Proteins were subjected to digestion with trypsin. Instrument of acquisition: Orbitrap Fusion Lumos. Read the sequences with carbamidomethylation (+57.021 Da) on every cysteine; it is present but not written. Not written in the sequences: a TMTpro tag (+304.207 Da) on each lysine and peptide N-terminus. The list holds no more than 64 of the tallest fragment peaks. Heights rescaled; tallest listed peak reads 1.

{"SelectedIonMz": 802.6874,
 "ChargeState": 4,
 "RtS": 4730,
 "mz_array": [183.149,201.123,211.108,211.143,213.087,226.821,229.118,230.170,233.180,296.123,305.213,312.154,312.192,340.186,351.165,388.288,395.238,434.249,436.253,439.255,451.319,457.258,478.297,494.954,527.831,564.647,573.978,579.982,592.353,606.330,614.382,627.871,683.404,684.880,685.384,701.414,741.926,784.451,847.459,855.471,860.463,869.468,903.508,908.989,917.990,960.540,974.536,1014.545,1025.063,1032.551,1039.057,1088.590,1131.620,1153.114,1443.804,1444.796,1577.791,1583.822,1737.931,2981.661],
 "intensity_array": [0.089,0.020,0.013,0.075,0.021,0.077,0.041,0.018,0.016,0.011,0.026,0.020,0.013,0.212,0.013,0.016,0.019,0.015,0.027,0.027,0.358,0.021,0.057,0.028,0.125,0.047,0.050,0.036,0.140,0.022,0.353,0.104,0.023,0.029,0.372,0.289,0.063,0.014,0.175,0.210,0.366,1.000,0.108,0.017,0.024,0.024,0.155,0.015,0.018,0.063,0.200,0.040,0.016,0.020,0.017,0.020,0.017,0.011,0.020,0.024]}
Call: MSKVEADLN[Ammonia-loss]GTPIEVETTSYK
Chance of being right: 0.70
Measured neutral mass: 3206.720 Da
Peak annotations:
ion	m/z
internal PI-CO	183.149
internal VE-CO	201.123
internal LN[Ammonia-loss]	211.108
internal PI	211.143
internal VE	229.118
tag ion	305.213
internal TPI	312.192
internal PIE	340.186
b1	436.253
internal PIEV	439.255
y1	451.319
b3++	478.297
b4++	527.831
b5++	592.353
y2	614.382
b6++	627.871
y3-H2O	683.404
b7++	685.384
y3	701.414
b8++	741.926
y4-H2O	784.451
b11-H2O++	860.463
b11++	869.468
y5	903.508
b12-H2O++	908.989
b12++	917.990
b13++	974.536
y6-H2O	1014.545
y6	1032.551
b14++	1039.057
b15++	1088.590
y7	1131.620
b16++	1153.114
b11	1737.931